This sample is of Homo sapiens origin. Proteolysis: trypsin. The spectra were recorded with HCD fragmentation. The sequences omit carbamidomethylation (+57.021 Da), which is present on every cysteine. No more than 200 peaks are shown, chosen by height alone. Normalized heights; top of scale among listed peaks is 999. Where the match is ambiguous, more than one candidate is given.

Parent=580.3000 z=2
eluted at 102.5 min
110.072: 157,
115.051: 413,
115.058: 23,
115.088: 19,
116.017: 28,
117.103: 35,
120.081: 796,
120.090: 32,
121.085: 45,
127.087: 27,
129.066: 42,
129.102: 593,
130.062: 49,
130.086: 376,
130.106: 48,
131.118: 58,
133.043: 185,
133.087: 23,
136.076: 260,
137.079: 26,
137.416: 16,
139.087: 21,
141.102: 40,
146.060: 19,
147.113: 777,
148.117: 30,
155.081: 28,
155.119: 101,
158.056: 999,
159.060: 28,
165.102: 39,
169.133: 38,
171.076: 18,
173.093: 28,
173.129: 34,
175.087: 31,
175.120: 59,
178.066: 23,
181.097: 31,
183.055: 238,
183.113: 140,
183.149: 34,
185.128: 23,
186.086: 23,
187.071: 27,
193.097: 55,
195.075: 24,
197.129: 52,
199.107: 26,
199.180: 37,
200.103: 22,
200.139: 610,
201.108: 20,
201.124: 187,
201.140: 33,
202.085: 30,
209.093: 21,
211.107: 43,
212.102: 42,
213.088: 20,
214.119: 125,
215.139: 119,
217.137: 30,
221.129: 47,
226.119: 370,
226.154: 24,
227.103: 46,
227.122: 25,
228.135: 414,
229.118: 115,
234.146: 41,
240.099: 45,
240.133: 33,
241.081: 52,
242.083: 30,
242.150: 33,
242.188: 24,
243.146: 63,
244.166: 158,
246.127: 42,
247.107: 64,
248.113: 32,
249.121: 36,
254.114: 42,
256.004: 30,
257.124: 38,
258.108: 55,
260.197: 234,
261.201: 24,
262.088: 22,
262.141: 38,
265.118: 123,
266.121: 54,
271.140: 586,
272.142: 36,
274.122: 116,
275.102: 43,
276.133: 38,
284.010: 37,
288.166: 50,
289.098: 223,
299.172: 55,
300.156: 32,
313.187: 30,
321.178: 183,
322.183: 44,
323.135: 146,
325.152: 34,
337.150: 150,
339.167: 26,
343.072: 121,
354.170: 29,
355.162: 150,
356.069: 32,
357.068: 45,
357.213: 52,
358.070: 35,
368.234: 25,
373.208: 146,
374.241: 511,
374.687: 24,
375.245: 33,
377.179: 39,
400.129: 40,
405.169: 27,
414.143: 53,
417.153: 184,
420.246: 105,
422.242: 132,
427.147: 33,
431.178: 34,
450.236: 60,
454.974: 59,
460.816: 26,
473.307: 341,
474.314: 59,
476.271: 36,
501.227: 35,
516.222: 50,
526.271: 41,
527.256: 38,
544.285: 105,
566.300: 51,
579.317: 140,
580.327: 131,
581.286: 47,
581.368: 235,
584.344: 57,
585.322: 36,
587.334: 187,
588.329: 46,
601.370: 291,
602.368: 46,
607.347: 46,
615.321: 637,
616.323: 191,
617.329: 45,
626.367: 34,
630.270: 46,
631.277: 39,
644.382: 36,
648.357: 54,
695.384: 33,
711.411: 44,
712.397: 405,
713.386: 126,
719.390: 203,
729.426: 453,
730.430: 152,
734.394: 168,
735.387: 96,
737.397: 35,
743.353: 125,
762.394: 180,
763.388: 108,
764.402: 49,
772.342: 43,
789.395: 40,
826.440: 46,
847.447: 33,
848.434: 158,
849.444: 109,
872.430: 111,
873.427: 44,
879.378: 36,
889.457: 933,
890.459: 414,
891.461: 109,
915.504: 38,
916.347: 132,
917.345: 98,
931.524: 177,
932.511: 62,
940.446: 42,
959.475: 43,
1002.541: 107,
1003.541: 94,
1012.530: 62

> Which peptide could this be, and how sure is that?
#1 (+43.01)-NICQQVNIK - 99%

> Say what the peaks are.
147.11 [y1+ +K] | 260.20 [y2+ +I] | 374.24 [y3+ +N] | 473.31 [y4+ +V] | 601.37 [y5+ +Q] | 729.43 [y6+ +Q] | 889.46 [y7+ +C] | 1002.54 [y8+ +I] | 158.06 [b1+ +(+43.01)-N] | 271.14 [b2+ +I] | 129.10 [y1-H2O+] | 130.09 [y1-NH3+] | 242.19 [y2-H2O+] | 357.21 [y3-NH3+] | 584.34 [y5-NH3+] | 712.40 [y6-NH3+] | 872.43 [y7-NH3+] | 254.11 [b2-NH3+] | 414.14 [b3-NH3+] | 130.06 [a1+] | 243.15 [a2+] | 417.15 [CQQ internal] | 516.22 [CQQV internal] | 133.04 [imm C(cam)] | 130.11 [y1-H2O+ 13C] | 148.12 [y1+ 13C] | 159.06 [b1+ 13C] | 261.20 [y2+ 13C] | 272.14 [b2+ 13C] | 375.25 [y3+ 13C] | 474.31 [y4+ 13C] | 730.43 [y6+ 13C] | 873.43 [y7-NH3+ 13C] | 890.46 [y7+ 13C] | 891.46 [y7+ 13C2] | 1003.54 [y8+ 13C]

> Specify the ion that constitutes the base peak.
Identity of m/z 158.056: b1+ - the first residue (N), charge 1+.

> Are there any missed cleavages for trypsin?
No.

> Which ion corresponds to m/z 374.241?
That peak, m/z 374.241, is y3+: the last 3 residues (NIK), charge 1+.